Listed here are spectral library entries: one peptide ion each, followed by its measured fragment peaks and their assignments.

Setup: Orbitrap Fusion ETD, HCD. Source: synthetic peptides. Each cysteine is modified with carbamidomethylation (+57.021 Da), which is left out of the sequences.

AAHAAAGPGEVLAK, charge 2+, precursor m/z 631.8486
[102.055,5] (imm. E)
[110.071,45] (imm. H)
[129.102,22] (y1-18)
[130.087,9] (y1-17)
[136.076,10]
[147.113,23] (y1)
[147.467,5]
[155.082,10] (internal-GP)
[157.097,8]
[169.098,5]
[175.120,8]
[178.207,6]
[178.225,6]
[185.092,5]
[209.103,25] (internal-AH)
[217.083,5]
[218.150,22] (y2)
[262.129,17] (b3-18)
[272.172,5]
[280.140,100] (b3)
[323.184,15] (a4)
[331.236,12] (y3)
[351.177,62] (b4)
[383.196,5] (internal-PGEV)
[394.224,5] (a5)
[417.202,10] (b10^2)
[422.214,45] (b5)
[430.305,5] (y4)
[465.246,10]
[466.737,11] (b11^2)
[493.252,33] (b6)
[548.272,13]
[550.279,14] (b7)
[560.809,93] (y12^2)
[584.309,5]
[596.332,5] (y13^2)
[599.323,5]
[613.344,7]
[614.332,11]
[622.293,5]
[622.838,15] (parent-18^2)
[623.349,5] (parent-18^2+i)
[626.314,4]
[656.335,57]
[686.400,5]
[691.851,22]
[695.378,11]
[704.347,10] (b9)
[709.370,5]
[713.421,20] (y7)
[748.399,9]
[749.878,5]
[750.379,11]
[766.411,9]
[770.442,57] (y8)
[771.456,16] (y8+i)
[833.394,18] (b10)
[841.481,50] (y9)
[872.466,5]
[912.517,71] (y10)
[929.491,11]
[932.461,22] (b11)
[983.551,59] (y11)
[1058.536,13]
Chance of being right: 99%

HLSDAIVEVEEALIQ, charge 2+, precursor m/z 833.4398
[100.579,6]
[102.055,16] (imm. E)
[102.887,7]
[104.381,6]
[107.954,6]
[109.708,6]
[110.071,14] (imm. H)
[120.081,52]
[129.102,20]
[130.049,14] (y1-17)
[135.220,8]
[135.577,9]
[136.075,18]
[147.077,100] (y1)
[147.113,18]
[169.389,11]
[175.119,15]
[178.212,80]
[183.076,10]
[189.124,11]
[201.123,13] (internal-LS)
[211.144,18]
[215.141,11]
[217.135,13]
[227.175,13] (internal-LI)
[229.118,15] (internal-VE)
[243.117,45]
[251.150,16] (b2)
[259.093,49] (internal-EE)
[260.159,85] (y2)
[268.165,16]
[285.198,11]
[314.172,11] (internal-EAL)
[368.391,11]
[433.220,12] (b8^2)
[482.760,82] (b9^2)
[487.205,11] (internal-EVEE)
[547.277,92] (b10^2)
[547.786,40] (b10^2+i)
[611.802,65] (b11^2)
[637.335,47] (b6)
[647.322,23] (b12^2)
[720.105,13]
[736.398,56] (b7)
[757.403,21]
[778.404,12]
[789.375,15]
[805.389,13]
[806.435,14]
[815.407,14]
[865.443,77] (b8)
[866.436,21] (b8+i)
[875.452,14]
[964.507,44] (b9)
[1057.575,15]
[1093.568,14] (b10)
[1222.588,19] (b11)
[1293.615,87] (b12)
[1406.717,66] (b13)
Chance of being right: 99%

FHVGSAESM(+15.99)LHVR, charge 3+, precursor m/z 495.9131
[102.055,13] (imm. E)
[110.071,59] (imm. H)
[120.081,35] (imm. F)
[127.087,8]
[129.102,56]
[130.086,32]
[136.075,18]
[141.102,20]
[147.113,53]
[157.097,24]
[166.061,14]
[169.097,28]
[171.112,13]
[173.128,47]
[175.119,27] (y1)
[178.212,18]
[183.149,16]
[185.092,15]
[201.123,20]
[209.140,13]
[218.150,19]
[237.136,12]
[240.134,23]
[244.165,20]
[257.139,22] (a2)
[268.109,22]
[274.188,16] (y2)
[285.134,100] (b2)
[339.202,15]
[379.702,14] (y6^2)
[384.206,28] (b3)
[390.165,13]
[411.246,26] (y3)
[425.558,22]
[446.891,45] (y12^3)
[464.941,22]
[465.277,30]
[474.581,18] (parent-64^3)
[479.741,8] (y8^2)
[519.774,18] (y10-64^2)
[524.336,25] (y4)
[551.769,42] (y10^2)
[569.305,21] (y11-64^2)
[582.362,42]
[589.313,14]
[599.000,22]
[601.302,28] (y11^2)
[628.010,72]
[653.398,33]
[694.398,18] (y6-64)
[752.465,15]
[758.400,16] (y6)
[776.398,14]
[790.417,36]
[818.943,20]
[823.505,32]
[824.933,17]
[832.932,13]
[833.445,18]
[837.452,14]
[868.462,16]
[887.448,14] (y7)
[891.456,13]
[894.449,50]
Chance of being right: 99%